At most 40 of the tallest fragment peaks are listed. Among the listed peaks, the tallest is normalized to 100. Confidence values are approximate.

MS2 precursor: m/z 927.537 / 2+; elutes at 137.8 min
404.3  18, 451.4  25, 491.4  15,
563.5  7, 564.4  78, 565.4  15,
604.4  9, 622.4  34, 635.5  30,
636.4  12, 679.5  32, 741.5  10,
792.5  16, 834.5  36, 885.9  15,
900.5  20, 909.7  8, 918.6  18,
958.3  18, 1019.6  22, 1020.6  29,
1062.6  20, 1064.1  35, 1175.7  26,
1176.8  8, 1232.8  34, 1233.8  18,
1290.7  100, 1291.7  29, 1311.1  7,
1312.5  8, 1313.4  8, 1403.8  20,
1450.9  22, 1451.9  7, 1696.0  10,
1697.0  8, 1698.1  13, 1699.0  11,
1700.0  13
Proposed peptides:
* [TMTpro]-VSMPDVELN[Deamidated]LK[TMTpro], 0.99
Elemental formula: C70[13C]14H142N14[15N]4O25S
Cleavages seen: 8 of 10
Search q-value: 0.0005
Protein match: Neuroblast differentiation-associated protein AHNAK (AHNAK, Q09666)
Residues whose order the peaks leave open: P4-D5, V6-E7
Annotation:
m/z 404.3: b1
m/z 451.4: y1
m/z 491.4: b2
m/z 564.4: y2
m/z 565.4: y2 13C
m/z 604.4: b3-H2O
m/z 622.4: b3
m/z 679.5: y3
m/z 792.5: y4
m/z 834.5: b5
m/z 918.6: precursor-H2O^2
m/z 1020.6: y6
m/z 1062.6: b7
m/z 1175.7: b8
m/z 1176.8: b8 13C
m/z 1232.8: y8
m/z 1233.8: y8 13C
m/z 1290.7: b9
m/z 1291.7: b9 13C
m/z 1403.8: b10
m/z 1450.9: y10
m/z 1451.9: y10 13C

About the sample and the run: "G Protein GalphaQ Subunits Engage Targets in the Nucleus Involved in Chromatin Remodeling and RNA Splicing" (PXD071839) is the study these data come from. Sample species: Homo sapiens. Sample conditions: strain: HEK293A; material: cells; extract: streptavidin pulldown of biotinylated proteins; multiplexed conditions: Galphaq(Q209L)-TurboID, Galphaq(wild type)-TurboID, TurboID-CaaX control. Proteins were proteolysed with trypsin. Mass spectrometer: Orbitrap Fusion. Fragmentation method: CID. Expect fragment mass errors of up to 0.5 m/z.